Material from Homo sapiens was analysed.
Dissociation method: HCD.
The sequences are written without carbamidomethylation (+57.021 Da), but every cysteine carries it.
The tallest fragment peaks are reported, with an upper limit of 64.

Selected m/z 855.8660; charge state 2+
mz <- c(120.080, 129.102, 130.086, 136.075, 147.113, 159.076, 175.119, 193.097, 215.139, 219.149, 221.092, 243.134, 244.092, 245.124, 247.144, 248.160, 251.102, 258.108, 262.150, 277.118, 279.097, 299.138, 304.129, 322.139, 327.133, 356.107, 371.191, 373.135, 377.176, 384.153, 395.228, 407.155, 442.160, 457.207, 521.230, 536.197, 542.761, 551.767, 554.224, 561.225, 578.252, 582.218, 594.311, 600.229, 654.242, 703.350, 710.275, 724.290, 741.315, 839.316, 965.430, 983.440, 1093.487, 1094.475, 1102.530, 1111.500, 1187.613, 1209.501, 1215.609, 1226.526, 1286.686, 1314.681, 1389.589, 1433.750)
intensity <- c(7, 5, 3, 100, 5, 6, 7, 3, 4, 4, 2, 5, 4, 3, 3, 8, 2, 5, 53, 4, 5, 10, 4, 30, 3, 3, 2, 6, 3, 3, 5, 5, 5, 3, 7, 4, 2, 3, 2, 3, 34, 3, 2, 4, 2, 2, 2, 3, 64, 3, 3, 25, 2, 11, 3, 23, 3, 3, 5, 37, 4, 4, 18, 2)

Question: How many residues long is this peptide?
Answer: Residues: 15.

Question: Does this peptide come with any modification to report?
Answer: No reportable modification.

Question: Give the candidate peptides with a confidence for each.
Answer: TGYYDQEIYGGSDSR - 99%

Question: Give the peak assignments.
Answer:
Imm-Y 136.075
b_2 159.076
y_1 175.119
int. GY-CO 193.097
int. EI-CO 215.139
int. GY 221.092
int. EI 243.134
int. DQ 244.092
y_2-NH3 245.124
int. YD-CO 251.102
int. QE 258.108
y_2 262.150
int. YD 279.097
int. YY-CO 299.138
b_3-H2O 304.129
b_3 322.139
int. YY 327.133
int. QEI 371.191
int. DQE 373.135
y_3 377.176
int. GYY 384.153
int. YDQ 407.155
int. YYD 442.160
y_5 521.230
int. YDQE 536.197
y_6-NH3 561.225
y_6 578.252
b_5-H2O 582.218
b_5 600.229
b_6-H2O 710.275
y_7-NH3 724.290
y_7 741.315
b_7-H2O 839.316
y_9-H2O 965.430
y_9 983.440
y_10-H2O 1093.487
y_10-NH3 1094.475
y_10 1111.500
y_11-NH3 1209.501
y_11 1226.526
y_12 1389.589

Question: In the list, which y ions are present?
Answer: y1, y2, y3, y5, y6, y7, y9, y10, y11 and y12.

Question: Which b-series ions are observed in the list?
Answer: b2, b3 and b5.

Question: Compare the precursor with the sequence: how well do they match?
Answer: theoretical_mz=855.8657; error=+0.3 ppm.